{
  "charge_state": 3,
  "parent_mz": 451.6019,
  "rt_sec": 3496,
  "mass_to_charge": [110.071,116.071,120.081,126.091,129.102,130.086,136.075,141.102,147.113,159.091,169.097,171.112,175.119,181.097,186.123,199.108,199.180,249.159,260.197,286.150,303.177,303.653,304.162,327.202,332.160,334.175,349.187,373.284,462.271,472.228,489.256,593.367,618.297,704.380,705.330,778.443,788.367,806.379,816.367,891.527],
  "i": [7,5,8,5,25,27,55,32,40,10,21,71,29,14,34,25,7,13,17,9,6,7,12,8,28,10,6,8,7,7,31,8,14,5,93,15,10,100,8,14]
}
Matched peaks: 147.11 y1 +K | 260.20 y2 +I | 373.28 y3 +L | 593.37 y5 +GY | 778.44 y7 +GQ | 891.53 y8 +I | 171.11 b1 +(cam)-I | 334.18 b2 +Y | 462.27 b3 +K | 129.10 y1-H2O | 130.09 y1-NH3 | 136.08 Y immonium
Best match: (cam)-IYKIGQGYLIK
Posterior probability: 85%
Other contenders: anything else 15%
Mods: carbamidomethylation on the N-terminus
Precursor mass error: -1.8 ppm
Share of listed intensity explained: 35%
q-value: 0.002
Source protein: Large ribosomal subunit protein uL3 (RPL3, P39023)
Taxon: Homo sapiens
Observed mass: 1351.784 Da

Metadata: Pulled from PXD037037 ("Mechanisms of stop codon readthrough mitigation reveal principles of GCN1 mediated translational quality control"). The study's record names Caenorhabditis elegans and Homo sapiens. Protein cleavage by trypsin. Setup: Q Exactive HF, HCD.